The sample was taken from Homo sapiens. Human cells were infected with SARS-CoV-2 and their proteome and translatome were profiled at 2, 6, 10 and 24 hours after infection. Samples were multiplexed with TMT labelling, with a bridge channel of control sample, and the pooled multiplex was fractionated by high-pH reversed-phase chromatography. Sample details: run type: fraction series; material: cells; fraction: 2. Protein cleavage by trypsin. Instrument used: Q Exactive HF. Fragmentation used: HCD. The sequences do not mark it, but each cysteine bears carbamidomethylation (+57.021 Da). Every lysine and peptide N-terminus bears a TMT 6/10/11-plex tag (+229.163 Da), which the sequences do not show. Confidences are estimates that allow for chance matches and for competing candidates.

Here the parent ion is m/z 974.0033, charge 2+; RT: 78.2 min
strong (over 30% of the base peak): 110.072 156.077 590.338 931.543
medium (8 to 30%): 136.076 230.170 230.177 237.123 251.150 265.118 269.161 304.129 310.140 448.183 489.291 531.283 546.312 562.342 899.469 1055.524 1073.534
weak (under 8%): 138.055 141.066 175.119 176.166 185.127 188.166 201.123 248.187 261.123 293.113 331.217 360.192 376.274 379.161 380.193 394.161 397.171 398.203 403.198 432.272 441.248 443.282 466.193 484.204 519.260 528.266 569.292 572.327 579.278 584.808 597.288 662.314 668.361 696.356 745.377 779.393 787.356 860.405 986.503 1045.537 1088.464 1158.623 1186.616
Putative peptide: TTGTPPDSSLVTYELH
Conf.: very high
Modified residues: only the fixed ones
Calculated monoisotopic mass: 1945.9836 Da
Error: +4.3 ppm
From protein: Dynactin subunit 2 (DCTN2, Q13561)
Protein positions: 195-210
Organism: Homo sapiens
Observed mass: 1945.992 Da
Stretches of unproven order: P5-D7, T12-Y13
Peak labels: 156.077: y1 +H, 269.161: y2 +L, 398.203: y3 +E, 662.314: y5 +TY, 331.217: b1 +T, 432.272: b2 +T, 489.291: b3 +G, 590.338: b4 +T, 899.469: b7 +PPD, 986.503: b8 +S, 1073.534: b9 +S, 1186.616: b10 +L, 251.150: y2-H2O, 380.193: y3-H2O, 572.327: b4-H2O, 1055.524: b9-H2O, 562.342: a4, 1045.537: a9, 1158.623: a10, 201.123: internal SL, 237.123: internal TY-CO, 265.118: internal TY, 293.113: internal YE, 310.140: internal PPD, 394.161: internal TYE, 397.171: internal PPDS, 484.204: internal PPDSS, 597.288: internal PPDSSL, 110.072: immonium H, 136.076: immonium Y, 230.170: tag ion